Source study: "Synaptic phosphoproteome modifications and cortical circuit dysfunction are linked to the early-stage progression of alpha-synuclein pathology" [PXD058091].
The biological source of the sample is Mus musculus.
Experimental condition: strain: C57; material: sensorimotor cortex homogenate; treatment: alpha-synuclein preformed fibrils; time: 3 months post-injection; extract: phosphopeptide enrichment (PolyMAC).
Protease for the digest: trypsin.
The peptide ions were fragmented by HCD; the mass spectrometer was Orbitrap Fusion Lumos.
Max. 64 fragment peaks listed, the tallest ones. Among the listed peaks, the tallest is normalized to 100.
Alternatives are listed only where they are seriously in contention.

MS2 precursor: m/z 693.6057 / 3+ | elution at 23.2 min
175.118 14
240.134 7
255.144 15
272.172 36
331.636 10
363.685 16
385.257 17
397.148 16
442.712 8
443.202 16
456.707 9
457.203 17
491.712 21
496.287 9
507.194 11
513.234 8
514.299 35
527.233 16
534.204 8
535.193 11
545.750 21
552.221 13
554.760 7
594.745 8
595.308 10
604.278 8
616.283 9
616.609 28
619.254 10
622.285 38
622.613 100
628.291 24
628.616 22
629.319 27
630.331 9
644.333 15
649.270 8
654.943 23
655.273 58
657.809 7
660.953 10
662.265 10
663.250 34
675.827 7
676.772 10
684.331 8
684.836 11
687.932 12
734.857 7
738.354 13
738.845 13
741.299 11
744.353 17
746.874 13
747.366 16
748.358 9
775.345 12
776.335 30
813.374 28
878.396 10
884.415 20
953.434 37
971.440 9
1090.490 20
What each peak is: 175.118 (y1), 272.172 (y2), 385.257 (y3), 514.299 (y4), 744.353 (y6), 552.221 (b6), 255.144 (y2-NH3), 496.287 (y4-H2O), 813.374 (y7-H3PO4), 884.415 (y8-H3PO4), 442.712 (y8-H3PO4²⁺), 397.148 (b5-H2O), 534.204 (b6-H2O), 535.193 (b6-NH3), 662.265 (b7-H2O), 663.250 (b7-NH3), 331.636 (b7-H2O²⁺), 775.345 (b8-H2O), 776.335 (b8-NH3), 456.707 (b9-H2O²⁺), 457.203 (b9-NH3²⁺), 687.932 (prec-NH3³⁺)
Proposed peptide: QGGGDHQIHS[Phospho]AS[Phospho]DDEIPR
P(correct): 0.99
Share of listed intensity explained: 34%; Cleavages seen: 6 of 17; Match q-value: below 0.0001; Residues the ladder does not order: Q1-H6, Q7-S12